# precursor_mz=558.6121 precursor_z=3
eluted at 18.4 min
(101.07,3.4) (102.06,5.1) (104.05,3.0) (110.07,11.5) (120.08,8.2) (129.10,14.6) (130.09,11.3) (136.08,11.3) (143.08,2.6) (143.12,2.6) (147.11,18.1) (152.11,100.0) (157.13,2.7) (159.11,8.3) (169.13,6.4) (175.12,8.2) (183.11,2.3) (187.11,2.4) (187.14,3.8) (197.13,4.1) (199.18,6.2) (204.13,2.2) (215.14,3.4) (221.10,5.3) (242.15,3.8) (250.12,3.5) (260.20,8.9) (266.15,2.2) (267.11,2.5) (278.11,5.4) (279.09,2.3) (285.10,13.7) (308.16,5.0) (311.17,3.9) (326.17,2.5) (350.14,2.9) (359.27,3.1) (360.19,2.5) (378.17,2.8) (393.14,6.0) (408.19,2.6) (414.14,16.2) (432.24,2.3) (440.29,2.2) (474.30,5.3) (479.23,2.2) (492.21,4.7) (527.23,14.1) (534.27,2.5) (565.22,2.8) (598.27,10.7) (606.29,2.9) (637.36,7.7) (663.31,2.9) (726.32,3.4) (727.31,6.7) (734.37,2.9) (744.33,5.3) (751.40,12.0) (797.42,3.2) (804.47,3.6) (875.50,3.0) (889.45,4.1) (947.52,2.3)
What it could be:
1) M[Oxidation]HELAEK[Crotonyl]NYDVIK	99%
Theoretical neutral mass: 1672.8131 Da
Share of listed intensity explained: 46%
Bond coverage: 11 of 12
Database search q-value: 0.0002
Protein: Threonine--tRNA ligase (thrS, Q8XE27)
Residues: 124-136
Protein's organism: Escherichia coli
Precursor neutral mass: 1672.814 Da
Fragment ions:
(101.07,3.4)[?] (102.06,5.1)[imm E] (104.05,3.0)[imm M] (110.07,11.5)[imm H] (120.08,8.2)[?] (129.10,14.6)[y1-H2O] (130.09,11.3)[y1-NH3] (136.08,11.3)[imm Y] (143.08,2.6)[?] (143.12,2.6)[?] (147.11,18.1)[y1] (152.11,100.0)[?] (157.13,2.7)[?] (159.11,8.3)[?] (169.13,6.4)[?] (175.12,8.2)[?] (183.11,2.3)[?] (187.11,2.4)[?] (187.14,3.8)[?] (197.13,4.1)[?] (199.18,6.2)[?] (204.13,2.2)[?] (215.14,3.4)[?] (221.10,5.3)[b2-CH4SO] (242.15,3.8)[?] (250.12,3.5)[?] (260.20,8.9)[y2] (266.15,2.2)[?] (267.11,2.5)[?] (278.11,5.4)[?] (279.09,2.3)[?] (285.10,13.7)[b2] (308.16,5.0)[?] (311.17,3.9)[?] (326.17,2.5)[?] (350.14,2.9)[b3-CH4SO] (359.27,3.1)[y3] (360.19,2.5)[?] (378.17,2.8)[internal YDV] (393.14,6.0)[internal NYD] (408.19,2.6)[?] (414.14,16.2)[b3] (432.24,2.3)[?] (440.29,2.2)[?] (474.30,5.3)[y4] (479.23,2.2)[?] (492.21,4.7)[internal NYDV] (527.23,14.1)[b4] (534.27,2.5)[b5-CH4SO] (565.22,2.8)[?] (598.27,10.7)[b5] (606.29,2.9)[?] (637.36,7.7)[y5] (663.31,2.9)[b6-CH4SO] (726.32,3.4)[?] (727.31,6.7)[b6] (734.37,2.9)[y6-NH3] (744.33,5.3)[?] (751.40,12.0)[y6] (797.42,3.2)[?] (804.47,3.6)[?] (875.50,3.0)[?] (889.45,4.1)[?] (947.52,2.3)[y7]

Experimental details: The biological source of the sample is Escherichia coli. Recorded for this sample: material: whole-cell protein; genotype: wild type; extract: crotonyl-lysine peptide enrichment. Proteolysis was carried out with trypsin. Instrument: Q Exactive; fragmentation: HCD.